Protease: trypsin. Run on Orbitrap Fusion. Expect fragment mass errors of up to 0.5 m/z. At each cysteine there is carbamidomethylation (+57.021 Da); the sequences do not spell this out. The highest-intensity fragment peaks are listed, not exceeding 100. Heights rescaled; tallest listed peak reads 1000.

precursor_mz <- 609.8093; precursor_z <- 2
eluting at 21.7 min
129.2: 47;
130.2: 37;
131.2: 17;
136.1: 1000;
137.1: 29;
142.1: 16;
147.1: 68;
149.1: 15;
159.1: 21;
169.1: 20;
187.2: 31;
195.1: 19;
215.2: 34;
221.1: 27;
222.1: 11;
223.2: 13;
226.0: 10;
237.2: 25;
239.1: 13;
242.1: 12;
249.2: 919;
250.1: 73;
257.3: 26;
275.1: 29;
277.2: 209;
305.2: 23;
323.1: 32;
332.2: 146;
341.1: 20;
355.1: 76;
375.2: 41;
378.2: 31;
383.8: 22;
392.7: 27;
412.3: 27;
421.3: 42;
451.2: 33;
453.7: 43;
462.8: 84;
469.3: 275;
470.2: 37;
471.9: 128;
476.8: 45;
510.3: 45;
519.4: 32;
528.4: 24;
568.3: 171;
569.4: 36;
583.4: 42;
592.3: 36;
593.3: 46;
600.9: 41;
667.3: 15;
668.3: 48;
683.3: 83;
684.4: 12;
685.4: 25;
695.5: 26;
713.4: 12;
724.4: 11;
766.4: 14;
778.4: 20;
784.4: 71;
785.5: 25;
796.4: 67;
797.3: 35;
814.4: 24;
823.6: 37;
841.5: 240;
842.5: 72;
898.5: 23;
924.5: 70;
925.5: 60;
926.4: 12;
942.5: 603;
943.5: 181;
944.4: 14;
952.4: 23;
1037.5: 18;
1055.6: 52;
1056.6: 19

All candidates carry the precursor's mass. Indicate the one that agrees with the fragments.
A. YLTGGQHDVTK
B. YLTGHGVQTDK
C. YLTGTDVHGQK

C, namely YLTGTDVHGQK. How many b and y ions does each candidate match? 11 for A, 11 for B and 17 for C.

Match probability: 0.99
Peaks accounted for: {"y1-H2O+": 129.2, "y1+": 147.1, "a2+": 249.2, "y2-H2O+": 257.3, "y2+": 275.1, "b2+": 277.2, "y3+": 332.2, "b3+": 378.2, "y7++": 392.7, "y8++": 421.3, "y4-H2O+": 451.2, "y9-H2O++": 462.8, "y4+": 469.3, "y4+ iso1": 470.2, "y9++": 471.9, "y5+": 568.3, "y5+ iso1": 569.4, "prec-H2O++": 600.9, "y6+": 683.3, "y6+ iso1": 684.4, "y7+": 784.4, "y7+ iso1": 785.5, "y8+": 841.5, "y8+ iso1": 842.5, "y9-H2O+": 924.5, "y9+": 942.5, "y9+ iso1": 943.5, "y10+": 1055.6, "y10+ iso1": 1056.6}